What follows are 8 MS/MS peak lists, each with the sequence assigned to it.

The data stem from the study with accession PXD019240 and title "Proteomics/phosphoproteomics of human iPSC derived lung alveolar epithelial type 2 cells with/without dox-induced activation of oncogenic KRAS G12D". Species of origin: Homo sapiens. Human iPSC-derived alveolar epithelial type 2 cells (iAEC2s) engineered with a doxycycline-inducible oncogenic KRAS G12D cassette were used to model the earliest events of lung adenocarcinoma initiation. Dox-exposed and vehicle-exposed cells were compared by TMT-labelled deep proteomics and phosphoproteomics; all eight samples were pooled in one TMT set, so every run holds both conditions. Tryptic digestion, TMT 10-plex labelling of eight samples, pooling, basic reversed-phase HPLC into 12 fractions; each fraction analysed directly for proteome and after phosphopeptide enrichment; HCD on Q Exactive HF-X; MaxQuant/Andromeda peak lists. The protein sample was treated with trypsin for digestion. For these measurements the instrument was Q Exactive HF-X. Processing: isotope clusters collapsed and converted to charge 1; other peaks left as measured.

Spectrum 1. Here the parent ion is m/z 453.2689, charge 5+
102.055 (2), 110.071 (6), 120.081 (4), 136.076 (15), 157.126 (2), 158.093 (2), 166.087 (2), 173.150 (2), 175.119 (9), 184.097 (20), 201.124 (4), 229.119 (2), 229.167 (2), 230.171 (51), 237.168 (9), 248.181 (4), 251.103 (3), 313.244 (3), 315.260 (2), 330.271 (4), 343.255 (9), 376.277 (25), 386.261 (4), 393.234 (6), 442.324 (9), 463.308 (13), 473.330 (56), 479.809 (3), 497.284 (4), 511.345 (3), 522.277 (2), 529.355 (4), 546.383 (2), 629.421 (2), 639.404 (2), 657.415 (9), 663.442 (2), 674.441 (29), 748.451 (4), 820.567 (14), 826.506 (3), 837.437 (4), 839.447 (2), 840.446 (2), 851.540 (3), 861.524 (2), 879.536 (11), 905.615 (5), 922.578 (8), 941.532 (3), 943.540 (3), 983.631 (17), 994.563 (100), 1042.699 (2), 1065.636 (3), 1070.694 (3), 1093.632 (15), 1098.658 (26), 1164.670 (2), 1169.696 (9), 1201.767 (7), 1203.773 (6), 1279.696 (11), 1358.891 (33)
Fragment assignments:
y1 376.277
y2 463.308
y3 820.567
y4 983.631
y5 1098.658
y6 1169.696
b1 393.234
b2 522.277
b3 879.536
b4 994.563
b5 1093.632
b6 1164.670
b7 1279.696
b3-H2O 861.524
a3 851.540
a5 1065.636
imm E 102.055
imm Y 136.076
tag ion 230.171
Best candidate: [TMT6plex]-YEK[TMT6plex]DVADYK[TMT6plex]SK[TMT6plex] (0.99)

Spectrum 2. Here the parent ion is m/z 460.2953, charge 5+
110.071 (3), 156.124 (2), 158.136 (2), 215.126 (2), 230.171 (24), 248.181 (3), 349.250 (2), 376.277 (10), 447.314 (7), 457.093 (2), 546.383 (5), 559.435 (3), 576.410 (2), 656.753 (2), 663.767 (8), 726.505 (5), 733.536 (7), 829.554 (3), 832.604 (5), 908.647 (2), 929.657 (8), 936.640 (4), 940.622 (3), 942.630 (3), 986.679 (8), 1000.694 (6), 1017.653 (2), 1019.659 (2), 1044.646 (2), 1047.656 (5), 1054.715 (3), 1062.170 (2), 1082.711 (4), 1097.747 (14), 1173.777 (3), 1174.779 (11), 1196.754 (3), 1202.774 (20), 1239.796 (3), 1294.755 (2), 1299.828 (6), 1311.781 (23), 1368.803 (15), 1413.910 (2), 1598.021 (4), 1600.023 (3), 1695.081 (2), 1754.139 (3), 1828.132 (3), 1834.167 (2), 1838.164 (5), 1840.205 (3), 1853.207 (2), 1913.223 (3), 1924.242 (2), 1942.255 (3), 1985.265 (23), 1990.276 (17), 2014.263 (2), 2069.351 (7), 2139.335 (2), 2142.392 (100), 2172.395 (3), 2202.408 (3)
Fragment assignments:
y1 376.277
y2 733.536
y3 832.604
y4 929.657
y5 986.679
b5 1082.711
b6 1196.754
b7 1311.781
b8 1368.803
b2-NH3 726.505
b4-NH3 936.640
b7-NH3 1294.755
a1 559.435
a5 1054.715
tag ion 230.171
Best candidate: [TMT6plex]-K[TMT6plex]RPLENDGPVK[TMT6plex]K[TMT6plex] (0.99)

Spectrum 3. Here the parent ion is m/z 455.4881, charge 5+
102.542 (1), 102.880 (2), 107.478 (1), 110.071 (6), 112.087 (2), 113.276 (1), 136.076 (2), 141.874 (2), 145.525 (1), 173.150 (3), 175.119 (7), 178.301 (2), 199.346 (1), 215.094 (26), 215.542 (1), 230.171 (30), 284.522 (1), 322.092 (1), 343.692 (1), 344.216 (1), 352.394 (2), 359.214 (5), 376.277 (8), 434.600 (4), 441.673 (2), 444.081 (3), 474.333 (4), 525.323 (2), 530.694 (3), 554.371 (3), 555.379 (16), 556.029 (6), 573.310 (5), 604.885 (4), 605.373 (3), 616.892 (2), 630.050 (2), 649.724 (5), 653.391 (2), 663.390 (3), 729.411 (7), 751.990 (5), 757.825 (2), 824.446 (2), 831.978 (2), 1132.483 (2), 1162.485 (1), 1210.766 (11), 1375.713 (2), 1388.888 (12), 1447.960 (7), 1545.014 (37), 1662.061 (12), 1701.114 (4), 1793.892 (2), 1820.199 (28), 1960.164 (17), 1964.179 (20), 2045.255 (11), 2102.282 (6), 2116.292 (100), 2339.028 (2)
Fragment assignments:
y1 376.277
y7 1447.960
y8 1545.014
y9 1701.114
b1 359.214
b3 573.310
b4 729.411
imm R-NH3 112.087
tag ion 230.171
Best candidate: [TMT6plex]-EVDRPGSK[TMT6plex]VNK[TMT6plex]K[TMT6plex] (0.90)

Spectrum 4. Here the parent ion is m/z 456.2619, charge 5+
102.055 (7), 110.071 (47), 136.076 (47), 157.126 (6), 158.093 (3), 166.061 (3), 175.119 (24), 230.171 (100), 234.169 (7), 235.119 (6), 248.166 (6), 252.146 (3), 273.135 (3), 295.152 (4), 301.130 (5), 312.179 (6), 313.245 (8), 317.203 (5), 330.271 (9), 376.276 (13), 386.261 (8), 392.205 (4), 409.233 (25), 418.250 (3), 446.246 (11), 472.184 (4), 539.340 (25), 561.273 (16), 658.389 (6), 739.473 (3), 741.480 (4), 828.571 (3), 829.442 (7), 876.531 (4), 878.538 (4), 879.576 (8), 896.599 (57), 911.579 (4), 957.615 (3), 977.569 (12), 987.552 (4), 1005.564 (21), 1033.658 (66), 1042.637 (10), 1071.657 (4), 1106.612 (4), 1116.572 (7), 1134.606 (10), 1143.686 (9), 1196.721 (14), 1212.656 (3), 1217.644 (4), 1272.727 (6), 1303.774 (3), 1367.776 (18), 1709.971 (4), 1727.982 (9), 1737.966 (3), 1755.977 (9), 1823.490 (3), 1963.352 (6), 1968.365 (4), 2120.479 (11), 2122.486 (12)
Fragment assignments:
y1 175.119
y2 312.179
y3 409.233
y5 879.576
y6 1042.637
y7 1143.686
y8 1272.727
b1 317.203
b2 446.246
b3 561.273
b5 1005.564
b6 1134.606
b9 1755.977
y1-NH3 158.093
y2-NH3 295.152
y3-NH3 392.205
b5-H2O 987.552
b7-H2O 1217.644
b9-H2O 1737.966
a2 418.250
a5 977.569
a6 1106.612
a9 1727.982
imm E 102.055
imm H 110.071
imm Y 136.076
tag ion 230.171
Best candidate: [TMT6plex]-SEDSK[TMT6plex]ETYK[TMT6plex]LPHR (0.99)

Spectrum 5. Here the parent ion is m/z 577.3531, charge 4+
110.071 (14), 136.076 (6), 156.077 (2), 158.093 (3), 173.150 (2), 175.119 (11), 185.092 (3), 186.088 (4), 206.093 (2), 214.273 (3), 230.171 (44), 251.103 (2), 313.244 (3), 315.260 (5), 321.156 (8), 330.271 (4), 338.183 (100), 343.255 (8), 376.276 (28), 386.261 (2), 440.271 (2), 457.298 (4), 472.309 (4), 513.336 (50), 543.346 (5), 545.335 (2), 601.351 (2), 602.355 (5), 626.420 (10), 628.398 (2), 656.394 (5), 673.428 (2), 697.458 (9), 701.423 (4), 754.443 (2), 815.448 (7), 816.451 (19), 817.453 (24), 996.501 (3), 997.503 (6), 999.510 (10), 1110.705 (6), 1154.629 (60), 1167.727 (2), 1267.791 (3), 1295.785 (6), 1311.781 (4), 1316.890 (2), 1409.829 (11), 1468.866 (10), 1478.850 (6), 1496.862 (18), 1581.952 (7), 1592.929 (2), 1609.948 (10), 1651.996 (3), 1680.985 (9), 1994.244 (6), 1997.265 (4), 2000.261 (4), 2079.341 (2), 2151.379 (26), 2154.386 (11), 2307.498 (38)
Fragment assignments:
y1 376.276
y2 513.336
y3 626.420
y4 697.458
b2 185.092
b4 656.394
b6 1110.705
b7 1167.727
b8 1295.785
b9 1409.829
b10 1496.862
b11 1609.948
b12 1680.985
b10-H2O 1478.850
b11-NH3 1592.929
a4 628.398
a8 1267.791
a10 1468.866
a11 1581.952
int ANK[TMT6plex] 543.346
int PK[TMT6plex]GQN 754.443
imm H 110.071
tag ion 230.171
Best candidate: [Acetyl]-AANK[TMT6plex]PK[TMT6plex]GQNSLALHK[TMT6plex] (0.99)

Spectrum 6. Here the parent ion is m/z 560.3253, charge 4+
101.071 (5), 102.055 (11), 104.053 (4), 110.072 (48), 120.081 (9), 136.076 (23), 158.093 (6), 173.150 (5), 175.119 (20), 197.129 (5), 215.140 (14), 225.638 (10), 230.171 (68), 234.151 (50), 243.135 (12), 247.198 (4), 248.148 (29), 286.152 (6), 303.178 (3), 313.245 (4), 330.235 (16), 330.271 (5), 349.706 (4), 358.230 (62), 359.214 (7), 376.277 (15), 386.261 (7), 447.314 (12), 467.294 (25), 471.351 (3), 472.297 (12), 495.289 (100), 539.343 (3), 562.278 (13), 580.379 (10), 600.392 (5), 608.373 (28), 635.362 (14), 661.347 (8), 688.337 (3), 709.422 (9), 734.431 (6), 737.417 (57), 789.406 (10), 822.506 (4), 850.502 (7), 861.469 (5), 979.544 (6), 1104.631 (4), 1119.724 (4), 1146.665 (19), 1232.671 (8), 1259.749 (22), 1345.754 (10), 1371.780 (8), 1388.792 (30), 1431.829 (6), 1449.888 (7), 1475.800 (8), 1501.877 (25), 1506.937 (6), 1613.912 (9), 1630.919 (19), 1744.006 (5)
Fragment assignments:
y1 175.119
y2 303.178
y4 562.278
y5 661.347
y6 789.406
y7 1146.665
y8 1259.749
y9 1388.792
y10 1501.877
y11 1630.919
y12 1744.006
b1 358.230
b2 495.289
b2^2 248.148
b3 608.373
b4 737.417
b5 850.502
b6 979.544
b8 1449.888
y1-NH3 158.093
y2-NH3 286.152
a1 330.235
a2 467.294
a3 580.379
a4 709.422
a5 822.506
int LE-CO 215.140
int LE 243.135
int LK[TMT6plex] 471.351
int ELK[TMT6plex] 600.392
imm Q 101.071
imm E 102.055
imm M 104.053
imm H 110.072
tag ion 230.171
Best candidate: [TMT6plex]-QHLEIELK[TMT6plex]QVMQQR (0.99)

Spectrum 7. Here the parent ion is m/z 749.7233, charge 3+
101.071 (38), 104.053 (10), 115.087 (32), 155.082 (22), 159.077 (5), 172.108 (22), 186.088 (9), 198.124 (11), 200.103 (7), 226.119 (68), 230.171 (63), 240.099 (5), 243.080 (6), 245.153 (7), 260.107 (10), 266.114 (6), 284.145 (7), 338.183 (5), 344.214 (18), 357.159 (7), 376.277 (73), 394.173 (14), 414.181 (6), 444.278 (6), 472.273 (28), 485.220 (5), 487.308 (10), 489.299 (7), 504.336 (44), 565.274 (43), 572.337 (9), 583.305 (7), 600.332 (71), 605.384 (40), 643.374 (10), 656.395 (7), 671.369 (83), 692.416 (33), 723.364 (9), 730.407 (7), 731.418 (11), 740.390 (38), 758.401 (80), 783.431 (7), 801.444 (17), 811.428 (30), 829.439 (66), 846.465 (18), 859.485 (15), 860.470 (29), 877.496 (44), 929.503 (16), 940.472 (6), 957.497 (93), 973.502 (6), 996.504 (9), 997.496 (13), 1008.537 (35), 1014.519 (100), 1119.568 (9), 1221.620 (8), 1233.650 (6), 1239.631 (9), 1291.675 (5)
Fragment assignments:
y1 376.277
y2 504.336
y3 605.384
y4 692.416
y6 877.496
y7 1008.537
y9 1233.650
b1 344.214
b2 472.273
b3 600.332
b4 671.369
b5 758.401
b6 829.439
b7 957.497
b8 1014.519
b10 1239.631
y2-NH3 487.308
y6-H2O 859.485
y6-NH3 860.470
y8-NH3 1119.568
b3-NH3 583.305
b5-H2O 740.390
b6-H2O 811.428
b7-NH3 940.472
b8-H2O 996.504
b8-NH3 997.496
b10-H2O 1221.620
a2 444.278
a3 572.337
a4 643.374
a5 730.407
a6 801.444
a7 929.503
int GP 155.082
int AS 159.077
int QA-CO 172.108
int QG 186.088
int PQ-CO 198.124
int QA 200.103
int PQ 226.119
int QM 260.107
int PQM 357.159
int GPQM 414.181
int PQMQ 485.220
imm Q 101.071
imm M 104.053
tag ion 230.171
Best candidate: [TMT6plex]-NQQASAQGPQMQGSTQK[TMT6plex] (0.99)

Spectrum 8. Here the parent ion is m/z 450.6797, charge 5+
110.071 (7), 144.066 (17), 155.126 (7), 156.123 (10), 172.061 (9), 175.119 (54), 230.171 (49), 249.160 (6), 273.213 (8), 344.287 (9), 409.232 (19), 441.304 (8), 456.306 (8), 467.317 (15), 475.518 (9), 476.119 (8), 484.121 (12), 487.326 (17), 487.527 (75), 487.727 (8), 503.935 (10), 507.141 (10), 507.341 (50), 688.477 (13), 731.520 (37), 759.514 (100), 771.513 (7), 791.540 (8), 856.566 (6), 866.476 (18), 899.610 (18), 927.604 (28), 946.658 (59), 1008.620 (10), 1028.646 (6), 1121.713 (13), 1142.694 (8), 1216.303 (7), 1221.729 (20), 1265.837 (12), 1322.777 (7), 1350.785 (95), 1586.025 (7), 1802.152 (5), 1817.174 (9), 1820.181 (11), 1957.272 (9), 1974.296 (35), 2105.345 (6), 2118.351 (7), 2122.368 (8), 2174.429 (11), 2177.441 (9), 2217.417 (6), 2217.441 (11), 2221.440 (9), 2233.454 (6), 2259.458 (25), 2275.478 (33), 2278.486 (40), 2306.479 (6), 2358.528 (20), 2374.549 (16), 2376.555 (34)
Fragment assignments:
y1 175.119
b2 688.477
b3 759.514
b4 856.566
y10-H2O 1221.729
a3 731.520
tag ion 230.171
Best candidate: [TMT6plex]-K[TMT6plex]TAPPGSAVGK[TMT6plex]QPAPR (0.90)